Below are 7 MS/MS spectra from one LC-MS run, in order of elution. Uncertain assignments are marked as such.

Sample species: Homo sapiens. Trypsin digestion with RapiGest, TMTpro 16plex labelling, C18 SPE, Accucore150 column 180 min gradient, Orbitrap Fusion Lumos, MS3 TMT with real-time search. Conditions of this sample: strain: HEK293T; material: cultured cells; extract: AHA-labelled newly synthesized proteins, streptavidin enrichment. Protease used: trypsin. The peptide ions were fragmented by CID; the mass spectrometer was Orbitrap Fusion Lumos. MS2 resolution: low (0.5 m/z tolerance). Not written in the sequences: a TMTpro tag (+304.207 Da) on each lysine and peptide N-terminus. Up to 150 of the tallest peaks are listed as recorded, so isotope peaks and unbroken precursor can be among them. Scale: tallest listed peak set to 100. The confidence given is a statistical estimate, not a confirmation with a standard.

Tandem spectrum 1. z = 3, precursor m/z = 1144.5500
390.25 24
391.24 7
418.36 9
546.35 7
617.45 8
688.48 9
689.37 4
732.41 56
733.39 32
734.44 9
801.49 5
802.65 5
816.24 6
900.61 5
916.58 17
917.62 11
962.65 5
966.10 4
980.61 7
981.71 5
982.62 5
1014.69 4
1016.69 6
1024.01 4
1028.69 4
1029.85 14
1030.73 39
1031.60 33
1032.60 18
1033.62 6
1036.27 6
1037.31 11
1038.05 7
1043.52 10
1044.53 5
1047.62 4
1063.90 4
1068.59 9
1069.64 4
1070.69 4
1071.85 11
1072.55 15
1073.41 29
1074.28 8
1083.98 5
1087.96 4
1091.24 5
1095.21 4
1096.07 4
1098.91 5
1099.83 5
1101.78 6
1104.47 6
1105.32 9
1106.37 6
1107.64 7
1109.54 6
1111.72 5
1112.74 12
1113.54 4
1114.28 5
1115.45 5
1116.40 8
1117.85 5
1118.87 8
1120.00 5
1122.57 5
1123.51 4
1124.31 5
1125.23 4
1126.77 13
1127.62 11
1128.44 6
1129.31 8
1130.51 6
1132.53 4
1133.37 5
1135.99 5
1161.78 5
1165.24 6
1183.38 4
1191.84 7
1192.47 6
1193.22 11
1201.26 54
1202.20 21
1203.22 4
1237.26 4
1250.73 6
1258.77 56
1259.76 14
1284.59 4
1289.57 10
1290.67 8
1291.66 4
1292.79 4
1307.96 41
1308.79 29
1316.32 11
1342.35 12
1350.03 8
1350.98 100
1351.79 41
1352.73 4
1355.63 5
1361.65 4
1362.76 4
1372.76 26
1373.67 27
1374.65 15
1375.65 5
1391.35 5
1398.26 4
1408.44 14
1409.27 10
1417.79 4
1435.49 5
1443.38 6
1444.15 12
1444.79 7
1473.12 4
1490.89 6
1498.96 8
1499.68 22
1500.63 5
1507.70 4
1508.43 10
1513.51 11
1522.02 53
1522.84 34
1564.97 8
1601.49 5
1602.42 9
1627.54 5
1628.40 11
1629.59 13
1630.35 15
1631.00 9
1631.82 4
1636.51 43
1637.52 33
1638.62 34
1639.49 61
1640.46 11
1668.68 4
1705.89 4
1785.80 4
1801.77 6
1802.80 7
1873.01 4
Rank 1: LQAALDDEEAGGRPAMEPGN[Deamidated]GSLDLGGDSAGR 0.85
Error: +1.5 ppm | Share of listed intensity explained: 37% | Cleavages seen: 16 of 31 | Source protein: Heterogeneous nuclear ribonucleoprotein U (HNRNPU, Q00839) | Order not fixed by the main ion series: A10-G11, G12-R13, P14-E17, P18-N20, S22-D24, L25-D28, S29-G31
Assigned peaks: {"390.25": "y4", "391.24": "y4+i", "418.36": "b1", "546.35": "b2", "617.45": "b3", "688.48": "b4", "689.37": "b4+i", "732.41": "y8", "733.39": "y8+i", "801.49": "b5", "916.58": "b6", "917.62": "b6+i", "1029.85": "b17²⁺", "1047.62": "y11", "1071.85": "y23²⁺", "1104.47": "y12", "1193.22": "b21²⁺", "1201.26": "y25²⁺", "1258.77": "y26²⁺", "1289.57": "b9", "1290.67": "b9+i", "1316.32": "y27²⁺", "1350.98": "b24²⁺", "1355.63": "y15-H2O", "1372.76": "y28²⁺", "1373.67": "y15", "1374.65": "y15+i", "1408.44": "y29²⁺", "1417.79": "b11", "1507.70": "y31²⁺", "1522.02": "b28²⁺", "1629.59": "b31²⁺", "1631.00": "b13", "1631.82": "b13+i", "1801.77": "y19", "1802.80": "y19+i"}

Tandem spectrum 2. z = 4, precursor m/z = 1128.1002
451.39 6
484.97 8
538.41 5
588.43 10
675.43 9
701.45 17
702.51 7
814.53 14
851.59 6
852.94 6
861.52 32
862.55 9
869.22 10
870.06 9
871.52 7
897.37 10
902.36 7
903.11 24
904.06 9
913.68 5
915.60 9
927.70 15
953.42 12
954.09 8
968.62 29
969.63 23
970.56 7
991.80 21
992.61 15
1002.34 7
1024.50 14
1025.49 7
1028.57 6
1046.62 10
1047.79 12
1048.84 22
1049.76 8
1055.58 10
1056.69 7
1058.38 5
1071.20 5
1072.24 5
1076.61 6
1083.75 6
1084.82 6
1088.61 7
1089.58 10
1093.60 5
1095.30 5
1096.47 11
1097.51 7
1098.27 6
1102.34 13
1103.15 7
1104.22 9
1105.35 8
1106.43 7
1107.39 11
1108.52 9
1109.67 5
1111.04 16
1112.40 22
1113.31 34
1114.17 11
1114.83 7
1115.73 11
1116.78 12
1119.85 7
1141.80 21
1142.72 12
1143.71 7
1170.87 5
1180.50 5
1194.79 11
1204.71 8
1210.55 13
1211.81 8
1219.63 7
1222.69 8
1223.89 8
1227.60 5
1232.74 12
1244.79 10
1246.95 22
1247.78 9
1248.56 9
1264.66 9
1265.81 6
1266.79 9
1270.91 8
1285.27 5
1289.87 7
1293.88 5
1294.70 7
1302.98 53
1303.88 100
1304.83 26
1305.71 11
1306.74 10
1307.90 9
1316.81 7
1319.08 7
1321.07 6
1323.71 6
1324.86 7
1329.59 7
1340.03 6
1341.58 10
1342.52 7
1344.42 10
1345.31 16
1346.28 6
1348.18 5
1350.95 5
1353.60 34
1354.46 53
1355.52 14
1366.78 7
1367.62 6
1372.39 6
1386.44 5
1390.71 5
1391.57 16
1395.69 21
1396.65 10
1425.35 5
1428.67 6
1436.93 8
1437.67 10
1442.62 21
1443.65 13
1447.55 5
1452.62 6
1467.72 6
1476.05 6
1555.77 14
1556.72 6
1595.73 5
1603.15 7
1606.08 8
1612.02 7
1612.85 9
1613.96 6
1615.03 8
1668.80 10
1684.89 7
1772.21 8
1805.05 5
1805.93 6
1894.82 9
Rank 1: KLDDQSEDEALELEGPLITPGSGSIYSSPGLYSK with an M+1 precursor 0.70; or KLDDQ[Deamidated]SEDEALELEGPLITPGSGSIYSSPGLYSK 0.20
Source protein: Fermitin family homolog 2 (FERMT2, Q96AC1)
Assigned peaks (top candidate): {"451.39": "y1", "538.41": "y2", "701.45": "y3", "702.51": "y3+i", "814.53": "y4", "861.52": "b10-H2O²⁺", "871.52": "y5", "968.62": "y6", "991.80": "b12²⁺", "1055.58": "y7", "1056.69": "y7+i", "1114.83": "y19²⁺", "1264.66": "y22²⁺", "1302.98": "b18²⁺", "1344.42": "b19-H2O²⁺", "1353.60": "b19²⁺", "1668.80": "b9"}

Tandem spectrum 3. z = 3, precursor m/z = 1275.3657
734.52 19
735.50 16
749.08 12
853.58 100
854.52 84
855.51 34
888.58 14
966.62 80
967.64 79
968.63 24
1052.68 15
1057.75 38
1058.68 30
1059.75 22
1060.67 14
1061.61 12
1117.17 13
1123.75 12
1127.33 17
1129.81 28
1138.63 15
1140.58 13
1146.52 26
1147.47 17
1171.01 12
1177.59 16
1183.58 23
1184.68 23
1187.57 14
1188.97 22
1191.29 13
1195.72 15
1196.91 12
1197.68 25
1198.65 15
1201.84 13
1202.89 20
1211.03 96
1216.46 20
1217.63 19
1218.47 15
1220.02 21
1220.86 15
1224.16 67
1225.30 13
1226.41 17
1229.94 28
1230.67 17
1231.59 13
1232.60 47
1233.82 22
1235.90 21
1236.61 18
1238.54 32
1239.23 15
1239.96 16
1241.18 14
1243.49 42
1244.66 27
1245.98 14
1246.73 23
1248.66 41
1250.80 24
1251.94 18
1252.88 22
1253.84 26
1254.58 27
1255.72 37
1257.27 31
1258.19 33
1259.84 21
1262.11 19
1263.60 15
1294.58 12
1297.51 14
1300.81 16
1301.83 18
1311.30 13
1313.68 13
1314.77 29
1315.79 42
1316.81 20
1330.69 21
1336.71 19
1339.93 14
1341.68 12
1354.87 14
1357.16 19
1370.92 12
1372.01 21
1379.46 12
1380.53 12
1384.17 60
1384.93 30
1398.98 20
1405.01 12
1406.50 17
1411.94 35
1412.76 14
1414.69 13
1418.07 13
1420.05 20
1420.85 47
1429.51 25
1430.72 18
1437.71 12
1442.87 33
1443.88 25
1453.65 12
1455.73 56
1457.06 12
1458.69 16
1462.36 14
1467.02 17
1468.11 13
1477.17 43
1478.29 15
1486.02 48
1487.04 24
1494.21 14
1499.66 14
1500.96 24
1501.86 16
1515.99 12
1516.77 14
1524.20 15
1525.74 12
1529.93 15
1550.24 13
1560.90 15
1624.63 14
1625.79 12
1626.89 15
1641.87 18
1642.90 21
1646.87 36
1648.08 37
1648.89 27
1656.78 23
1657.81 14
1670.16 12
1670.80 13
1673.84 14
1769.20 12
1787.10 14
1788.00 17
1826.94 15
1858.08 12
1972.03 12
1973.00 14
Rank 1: AQAALQAVSAVQSGSLALSGGPSNEGTVLPGQSPVLR with an M+2 precursor 0.30; or AQAALQAVSAVQ[Deamidated]SGSLALSGGPSNEGTVLPGQSPVLR with an M+1 precursor 0.15; or AQ[Deamidated]AALQAVSAVQSGSLALSGGPSNEGTVLPGQSPVLR with an M+1 precursor 0.10; or AQAALQ[Deamidated]AVSAVQSGSLALSGGPSNEGTVLPGQSPVLR with an M+1 precursor 0.10
Assigned peaks (top candidate): {"853.58": "y8", "966.62": "y9", "1057.75": "b8", "1058.68": "b8+i", "1235.90": "b24²⁺", "1314.77": "b11", "1339.93": "y28²⁺", "1379.46": "b27²⁺", "1442.87": "b12", "1443.88": "b12+i", "1529.93": "b13", "1624.63": "y34²⁺", "1670.16": "b33²⁺", "1787.10": "b16", "1788.00": "b16+i", "1858.08": "b17"}

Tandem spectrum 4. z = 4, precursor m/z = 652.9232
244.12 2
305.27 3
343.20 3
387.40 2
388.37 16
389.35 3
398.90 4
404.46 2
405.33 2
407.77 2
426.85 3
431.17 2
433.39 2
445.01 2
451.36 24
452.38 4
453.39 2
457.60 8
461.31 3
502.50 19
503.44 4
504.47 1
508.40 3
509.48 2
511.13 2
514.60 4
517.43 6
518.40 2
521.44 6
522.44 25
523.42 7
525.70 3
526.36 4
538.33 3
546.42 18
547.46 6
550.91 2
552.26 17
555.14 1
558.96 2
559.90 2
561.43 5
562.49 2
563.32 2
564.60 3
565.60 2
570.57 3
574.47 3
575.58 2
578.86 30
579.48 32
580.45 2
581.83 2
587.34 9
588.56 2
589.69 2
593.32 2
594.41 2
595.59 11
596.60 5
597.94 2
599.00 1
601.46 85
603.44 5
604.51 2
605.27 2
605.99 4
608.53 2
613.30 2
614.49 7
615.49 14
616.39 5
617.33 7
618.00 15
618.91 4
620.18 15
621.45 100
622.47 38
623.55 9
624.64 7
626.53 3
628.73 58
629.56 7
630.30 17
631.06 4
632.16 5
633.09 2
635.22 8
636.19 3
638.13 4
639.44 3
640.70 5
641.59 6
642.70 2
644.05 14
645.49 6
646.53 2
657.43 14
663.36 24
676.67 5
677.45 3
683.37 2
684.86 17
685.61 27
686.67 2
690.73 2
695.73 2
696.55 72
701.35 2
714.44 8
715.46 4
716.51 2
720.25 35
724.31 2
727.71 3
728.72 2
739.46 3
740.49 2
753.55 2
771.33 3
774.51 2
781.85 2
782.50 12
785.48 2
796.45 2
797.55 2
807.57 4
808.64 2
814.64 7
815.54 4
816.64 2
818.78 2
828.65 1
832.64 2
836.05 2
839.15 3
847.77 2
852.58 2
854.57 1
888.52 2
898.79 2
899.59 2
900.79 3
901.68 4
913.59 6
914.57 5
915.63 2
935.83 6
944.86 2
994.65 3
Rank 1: VLPSIVNEVLKSVVAK with an M+1 precursor 0.95; or VLPSIVN[Deamidated]EVLKSVVAK 0.05
Share of listed intensity explained: 33% | Cleavages seen: 12 of 15 | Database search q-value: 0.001 | Source protein: Prohibitin-2 (PHB2, Q99623) | Order not fixed by the main ion series: V1-L2, S4-I5, N7-E8
Assigned peaks (top candidate): {"451.36": "y1", "452.38": "y1+i", "517.43": "b2", "518.40": "b2+i", "522.44": "y2", "523.42": "y2+i", "578.86": "b8²⁺", "614.49": "b3", "621.45": "y3", "622.47": "y3+i", "628.73": "b9²⁺", "684.86": "b10²⁺", "720.25": "y4", "807.57": "y5", "808.64": "y5+i", "814.64": "b5", "815.54": "b5+i", "913.59": "b6"}

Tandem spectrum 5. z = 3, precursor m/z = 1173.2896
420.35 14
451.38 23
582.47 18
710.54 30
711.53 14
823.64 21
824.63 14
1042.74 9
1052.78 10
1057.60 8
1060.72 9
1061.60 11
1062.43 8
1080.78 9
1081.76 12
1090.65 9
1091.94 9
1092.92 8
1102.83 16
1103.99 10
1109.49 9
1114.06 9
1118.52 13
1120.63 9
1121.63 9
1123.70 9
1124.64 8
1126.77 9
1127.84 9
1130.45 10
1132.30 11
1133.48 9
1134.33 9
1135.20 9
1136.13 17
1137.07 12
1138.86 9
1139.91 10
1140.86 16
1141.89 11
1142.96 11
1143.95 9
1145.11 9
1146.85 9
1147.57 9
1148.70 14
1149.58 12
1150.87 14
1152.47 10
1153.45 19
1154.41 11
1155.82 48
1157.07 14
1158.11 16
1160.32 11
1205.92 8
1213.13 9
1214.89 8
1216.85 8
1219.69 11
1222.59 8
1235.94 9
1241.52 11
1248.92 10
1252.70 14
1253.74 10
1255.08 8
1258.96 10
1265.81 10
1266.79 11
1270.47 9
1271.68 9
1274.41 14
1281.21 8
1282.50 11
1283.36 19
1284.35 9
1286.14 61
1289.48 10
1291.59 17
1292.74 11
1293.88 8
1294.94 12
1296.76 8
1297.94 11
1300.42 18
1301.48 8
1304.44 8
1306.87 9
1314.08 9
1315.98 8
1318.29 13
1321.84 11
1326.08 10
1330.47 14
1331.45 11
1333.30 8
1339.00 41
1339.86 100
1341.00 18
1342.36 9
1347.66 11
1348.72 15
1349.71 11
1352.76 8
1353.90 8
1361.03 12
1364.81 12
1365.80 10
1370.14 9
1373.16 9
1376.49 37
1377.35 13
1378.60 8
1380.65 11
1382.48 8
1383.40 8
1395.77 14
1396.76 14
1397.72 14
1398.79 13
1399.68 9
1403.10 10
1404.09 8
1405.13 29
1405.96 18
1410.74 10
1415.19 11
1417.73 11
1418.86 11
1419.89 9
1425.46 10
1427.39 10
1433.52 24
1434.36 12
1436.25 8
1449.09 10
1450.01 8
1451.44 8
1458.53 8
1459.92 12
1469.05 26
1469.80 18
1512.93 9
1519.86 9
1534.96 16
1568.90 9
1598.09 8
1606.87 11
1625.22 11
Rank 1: DPPVILYDEATSSLDSITEETILGAMK with an M+1 precursor 0.90
Share of listed intensity explained: 10% | Cleavages seen: 7 of 26 | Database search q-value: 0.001 | Source protein: Iron-sulfur clusters transporter ABCB7, mitochondrial (ABCB7, O75027) | Order not fixed by the main ion series: P2-V4, I5-D8, E9-I22, G24-A25
Assigned peaks: {"420.35": "b1", "451.38": "y1", "582.47": "y2", "710.54": "y4", "711.53": "y4+i", "823.64": "y5", "1102.83": "b7 or b18-H2O²⁺", "1150.87": "y19²⁺", "1339.00": "b22-H2O²⁺", "1403.10": "y23²⁺"}

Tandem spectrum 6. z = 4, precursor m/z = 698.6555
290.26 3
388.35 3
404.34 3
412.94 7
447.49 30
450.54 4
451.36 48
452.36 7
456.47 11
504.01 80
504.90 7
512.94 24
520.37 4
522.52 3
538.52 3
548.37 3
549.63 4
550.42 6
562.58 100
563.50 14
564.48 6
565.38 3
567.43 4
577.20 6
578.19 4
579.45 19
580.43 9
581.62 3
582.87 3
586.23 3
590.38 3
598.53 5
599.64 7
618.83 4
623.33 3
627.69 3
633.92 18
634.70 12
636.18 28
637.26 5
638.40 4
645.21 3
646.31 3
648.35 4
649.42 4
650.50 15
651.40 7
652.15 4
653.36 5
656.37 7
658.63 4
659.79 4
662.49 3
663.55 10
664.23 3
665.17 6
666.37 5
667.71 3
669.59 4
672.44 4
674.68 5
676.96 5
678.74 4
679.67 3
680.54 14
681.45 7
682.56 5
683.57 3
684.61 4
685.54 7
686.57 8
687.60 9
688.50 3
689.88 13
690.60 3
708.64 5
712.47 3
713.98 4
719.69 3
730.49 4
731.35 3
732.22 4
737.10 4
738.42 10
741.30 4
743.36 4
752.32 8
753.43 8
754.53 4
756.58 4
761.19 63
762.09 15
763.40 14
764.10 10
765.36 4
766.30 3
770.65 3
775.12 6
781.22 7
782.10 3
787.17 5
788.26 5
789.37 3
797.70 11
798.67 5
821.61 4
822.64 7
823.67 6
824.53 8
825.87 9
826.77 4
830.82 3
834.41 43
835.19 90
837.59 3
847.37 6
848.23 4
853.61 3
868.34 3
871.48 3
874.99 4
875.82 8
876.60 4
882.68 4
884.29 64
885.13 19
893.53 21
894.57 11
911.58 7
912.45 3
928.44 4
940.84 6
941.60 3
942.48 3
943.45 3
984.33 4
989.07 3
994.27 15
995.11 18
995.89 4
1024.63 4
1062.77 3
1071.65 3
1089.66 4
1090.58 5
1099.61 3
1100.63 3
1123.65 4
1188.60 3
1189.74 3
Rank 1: VYADASLVFPLLVAETFAQK with an M+1 precursor 0.95
Share of listed intensity explained: 29% | Cleavages seen: 11 of 19 | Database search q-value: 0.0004 | Source protein: Deoxyhypusine synthase (DHPS, P49366) | Order not fixed by the main ion series: A3-D4, P10-F17
Assigned peaks: {"404.34": "b1", "451.36": "y1", "452.36": "y1+i", "456.47": "b6²⁺", "512.94": "b7²⁺", "567.43": "b2", "579.45": "y2", "580.43": "y2+i", "650.50": "y3", "651.40": "y3+i", "753.43": "b4", "754.53": "b4+i", "761.19": "y11²⁺", "797.70": "b12²⁺ or y4", "824.53": "b5", "834.41": "y12²⁺", "884.29": "y13²⁺", "893.53": "b6-H2O", "894.57": "b6-H2O+i", "911.58": "b6", "912.45": "b6+i", "1024.63": "b7", "1123.65": "b8"}

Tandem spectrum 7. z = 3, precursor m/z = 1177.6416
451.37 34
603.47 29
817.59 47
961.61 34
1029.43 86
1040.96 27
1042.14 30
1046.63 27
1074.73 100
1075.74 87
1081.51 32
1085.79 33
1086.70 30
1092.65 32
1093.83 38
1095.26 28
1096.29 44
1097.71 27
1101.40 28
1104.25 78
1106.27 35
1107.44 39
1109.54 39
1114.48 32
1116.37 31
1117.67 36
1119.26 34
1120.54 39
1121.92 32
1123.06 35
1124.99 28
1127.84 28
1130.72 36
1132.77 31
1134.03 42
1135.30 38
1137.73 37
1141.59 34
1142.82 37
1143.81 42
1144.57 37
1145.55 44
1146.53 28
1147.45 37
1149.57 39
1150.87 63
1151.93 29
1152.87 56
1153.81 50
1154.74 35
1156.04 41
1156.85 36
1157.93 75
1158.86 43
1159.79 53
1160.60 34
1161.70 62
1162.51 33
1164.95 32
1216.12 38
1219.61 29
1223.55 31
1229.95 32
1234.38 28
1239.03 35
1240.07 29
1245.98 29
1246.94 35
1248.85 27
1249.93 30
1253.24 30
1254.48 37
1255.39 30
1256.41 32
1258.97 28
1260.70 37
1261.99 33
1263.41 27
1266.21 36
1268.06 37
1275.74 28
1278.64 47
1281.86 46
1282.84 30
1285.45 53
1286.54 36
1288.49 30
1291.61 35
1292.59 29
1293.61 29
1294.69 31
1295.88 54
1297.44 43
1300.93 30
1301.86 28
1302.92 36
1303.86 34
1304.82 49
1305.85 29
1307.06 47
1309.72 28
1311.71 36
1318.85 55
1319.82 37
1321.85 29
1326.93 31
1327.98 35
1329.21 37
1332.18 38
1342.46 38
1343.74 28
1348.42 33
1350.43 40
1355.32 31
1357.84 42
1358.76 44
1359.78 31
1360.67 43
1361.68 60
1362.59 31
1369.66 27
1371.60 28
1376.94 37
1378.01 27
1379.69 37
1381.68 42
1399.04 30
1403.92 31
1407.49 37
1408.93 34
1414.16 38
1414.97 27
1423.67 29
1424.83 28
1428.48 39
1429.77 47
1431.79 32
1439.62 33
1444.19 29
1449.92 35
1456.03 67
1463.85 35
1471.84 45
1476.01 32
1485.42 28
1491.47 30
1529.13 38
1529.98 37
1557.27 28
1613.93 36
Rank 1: AQVTSGLLPFPEVTLQ[Deamidated]ALGEDEITLESVLR 0.35; or AQVTSGLLPFPEVTLQALGEDEITLESVLR with an M+1 precursor 0.15
Assigned peaks (top candidate): {"603.47": "y5 or b3", "817.59": "y7", "961.61": "b7", "1046.63": "a8", "1074.73": "b8", "1107.44": "y20²⁺", "1300.93": "b10-H2O or b22²⁺", "1318.85": "b10", "1319.82": "b10+i", "1342.46": "y24²⁺", "1343.74": "y12-NH3", "1357.84": "b23²⁺", "1360.67": "y12"}